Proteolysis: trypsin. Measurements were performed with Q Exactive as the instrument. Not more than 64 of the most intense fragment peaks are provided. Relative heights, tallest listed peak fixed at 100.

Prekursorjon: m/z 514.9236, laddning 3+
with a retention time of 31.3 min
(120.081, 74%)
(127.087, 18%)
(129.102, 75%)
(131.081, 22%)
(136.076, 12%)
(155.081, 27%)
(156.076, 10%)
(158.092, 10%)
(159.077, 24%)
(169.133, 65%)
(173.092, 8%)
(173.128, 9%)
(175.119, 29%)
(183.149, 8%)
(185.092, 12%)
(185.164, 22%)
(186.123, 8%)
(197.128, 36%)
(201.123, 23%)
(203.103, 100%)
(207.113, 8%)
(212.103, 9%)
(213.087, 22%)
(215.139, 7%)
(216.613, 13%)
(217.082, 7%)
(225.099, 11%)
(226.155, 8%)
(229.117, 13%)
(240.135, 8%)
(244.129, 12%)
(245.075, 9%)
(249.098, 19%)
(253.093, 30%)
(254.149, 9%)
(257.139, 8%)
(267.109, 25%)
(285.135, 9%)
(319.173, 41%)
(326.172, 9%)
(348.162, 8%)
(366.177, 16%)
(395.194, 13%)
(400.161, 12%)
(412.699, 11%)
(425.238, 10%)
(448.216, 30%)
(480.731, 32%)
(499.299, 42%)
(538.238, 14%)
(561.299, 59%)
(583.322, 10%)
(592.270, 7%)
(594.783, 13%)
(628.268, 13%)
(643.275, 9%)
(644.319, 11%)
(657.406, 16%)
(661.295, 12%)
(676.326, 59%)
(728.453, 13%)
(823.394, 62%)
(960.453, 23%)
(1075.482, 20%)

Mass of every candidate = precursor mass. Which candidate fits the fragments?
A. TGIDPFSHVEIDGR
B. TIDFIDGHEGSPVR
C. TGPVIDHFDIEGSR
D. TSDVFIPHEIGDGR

C

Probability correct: 99%
Assignments: 120.08 is immonium F, 131.08 is a2, 158.09 is y1-NH3, 159.08 is b2, 175.12 is y1, 254.15 is int. GPV, 319.17 is y3, 366.18 is int. IDH, 400.16 is int. DHF, 425.24 is int. PVID, 448.22 is y4, 480.73 is y8^2, 538.24 is y9^2, 561.30 is y5, 594.78 is y10^2, 644.32 is y11^2, 676.33 is y6, 823.39 is y7, 960.45 is y8, 1075.48 is y9